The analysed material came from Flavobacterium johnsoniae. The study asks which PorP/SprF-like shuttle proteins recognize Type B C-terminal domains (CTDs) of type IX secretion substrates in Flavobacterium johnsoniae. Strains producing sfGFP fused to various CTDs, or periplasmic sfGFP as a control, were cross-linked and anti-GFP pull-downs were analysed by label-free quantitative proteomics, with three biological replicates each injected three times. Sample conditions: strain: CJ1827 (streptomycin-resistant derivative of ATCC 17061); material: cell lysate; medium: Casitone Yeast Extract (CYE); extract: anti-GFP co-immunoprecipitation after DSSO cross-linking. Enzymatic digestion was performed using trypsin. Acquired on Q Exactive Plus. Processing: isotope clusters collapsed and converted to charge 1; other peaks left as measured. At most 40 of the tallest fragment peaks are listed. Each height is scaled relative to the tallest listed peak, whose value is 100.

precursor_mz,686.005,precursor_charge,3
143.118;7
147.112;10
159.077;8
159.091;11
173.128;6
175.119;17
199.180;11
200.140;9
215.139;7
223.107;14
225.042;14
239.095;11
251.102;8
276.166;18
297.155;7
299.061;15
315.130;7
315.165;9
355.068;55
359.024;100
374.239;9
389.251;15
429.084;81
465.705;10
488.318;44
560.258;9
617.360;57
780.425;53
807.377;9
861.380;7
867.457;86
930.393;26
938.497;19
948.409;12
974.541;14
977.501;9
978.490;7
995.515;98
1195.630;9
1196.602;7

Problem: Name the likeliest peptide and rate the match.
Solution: VGDAAQM(+15.99)TASLGASYEVLTR (99%)

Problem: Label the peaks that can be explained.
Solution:
ion	m/z
int. AS	159.077
y1	175.119
int. LT	215.139
int. SY-CO	223.107
int. SY	251.102
y2	276.166
int. GDAA	315.130
y3	389.251
y4	488.318
y5	617.360
y6	780.425
b9	861.380
y7	867.457
b10-H2O	930.393
y8	938.497
b10	948.409
y9-H2O	977.501
y9-NH3	978.490
y9	995.515
y11	1195.630

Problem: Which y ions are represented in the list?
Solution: y1, y2, y3, y4, y5, y6, y7, y8, y9 and y11.

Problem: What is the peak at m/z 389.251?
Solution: The peak at m/z 389.251 is the ion y3, which here means the last 3 residues (LTR), charge 1+.